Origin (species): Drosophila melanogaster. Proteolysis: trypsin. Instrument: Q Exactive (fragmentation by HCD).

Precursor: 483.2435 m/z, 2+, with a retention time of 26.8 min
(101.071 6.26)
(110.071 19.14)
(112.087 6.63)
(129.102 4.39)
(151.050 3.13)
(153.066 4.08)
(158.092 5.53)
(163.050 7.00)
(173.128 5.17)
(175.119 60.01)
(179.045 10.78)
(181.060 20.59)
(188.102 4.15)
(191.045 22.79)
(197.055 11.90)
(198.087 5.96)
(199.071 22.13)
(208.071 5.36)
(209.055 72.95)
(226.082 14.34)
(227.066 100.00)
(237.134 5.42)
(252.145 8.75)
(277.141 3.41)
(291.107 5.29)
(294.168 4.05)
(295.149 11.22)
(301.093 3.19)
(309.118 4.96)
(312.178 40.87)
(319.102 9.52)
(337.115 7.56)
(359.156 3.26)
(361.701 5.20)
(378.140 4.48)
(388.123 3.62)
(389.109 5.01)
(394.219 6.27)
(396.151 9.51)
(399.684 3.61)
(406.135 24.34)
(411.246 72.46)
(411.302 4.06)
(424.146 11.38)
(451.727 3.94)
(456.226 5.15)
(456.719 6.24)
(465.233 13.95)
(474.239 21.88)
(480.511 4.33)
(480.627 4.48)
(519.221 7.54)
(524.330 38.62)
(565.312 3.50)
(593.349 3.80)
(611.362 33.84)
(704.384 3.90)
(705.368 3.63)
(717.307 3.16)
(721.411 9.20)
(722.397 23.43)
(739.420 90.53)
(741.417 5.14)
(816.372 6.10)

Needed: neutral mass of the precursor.
First m/z − 1.00728, then × 2: 964.472 Da.

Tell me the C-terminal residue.
It is arginine (R).

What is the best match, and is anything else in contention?
- (pyro)-QDQSLVHR [99%]

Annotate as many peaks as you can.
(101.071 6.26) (imm(Q))
(110.071 19.14) (imm(H))
(112.087 6.63) (imm(R-NH3))
(129.102 4.39) (none)
(151.050 3.13) (none)
(153.066 4.08) (none)
(158.092 5.53) (y1-NH3+)
(163.050 7.00) (none)
(173.128 5.17) (none)
(175.119 60.01) (y1+)
(179.045 10.78) (none)
(181.060 20.59) (none)
(188.102 4.15) (none)
(191.045 22.79) (none)
(197.055 11.90) (none)
(198.087 5.96) (none)
(199.071 22.13) (a2+)
(208.071 5.36) (none)
(209.055 72.95) (b2-H2O+)
(226.082 14.34) (none)
(227.066 100.00) (b2+)
(237.134 5.42) (internal-VH)
(252.145 8.75) (none)
(277.141 3.41) (none)
(291.107 5.29) (none)
(294.168 4.05) (y2-H2O+)
(295.149 11.22) (y2-NH3+)
(301.093 3.19) (none)
(309.118 4.96) (none)
(312.178 40.87) (y2+)
(319.102 9.52) (none)
(337.115 7.56) (b3-H2O+)
(359.156 3.26) (none)
(361.701 5.20) (y6-NH3++)
(378.140 4.48) (none)
(388.123 3.62) (none)
(389.109 5.01) (none)
(394.219 6.27) (y3-NH3+)
(396.151 9.51) (none)
(399.684 3.61) (none)
(406.135 24.34) (none)
(411.246 72.46) (y3+)
(411.302 4.06) (none)
(424.146 11.38) (b4-H2O+)
(451.727 3.94) (none)
(456.226 5.15) (none)
(456.719 6.24) (none)
(465.233 13.95) (none)
(474.239 21.88) (prec-H2O++)
(480.511 4.33) (none)
(480.627 4.48) (none)
(519.221 7.54) (none)
(524.330 38.62) (y4+)
(565.312 3.50) (none)
(593.349 3.80) (y5-H2O+)
(611.362 33.84) (y5+)
(704.384 3.90) (none)
(705.368 3.63) (none)
(717.307 3.16) (none)
(721.411 9.20) (y6-H2O+)
(722.397 23.43) (y6-NH3+)
(739.420 90.53) (y6+)
(741.417 5.14) (none)
(816.372 6.10) (none)

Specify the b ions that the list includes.
b2.

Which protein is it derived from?
Phosphoseryl tRNA kinase, isoform A (Pstk, Q9VWF7), residues 219 to 226.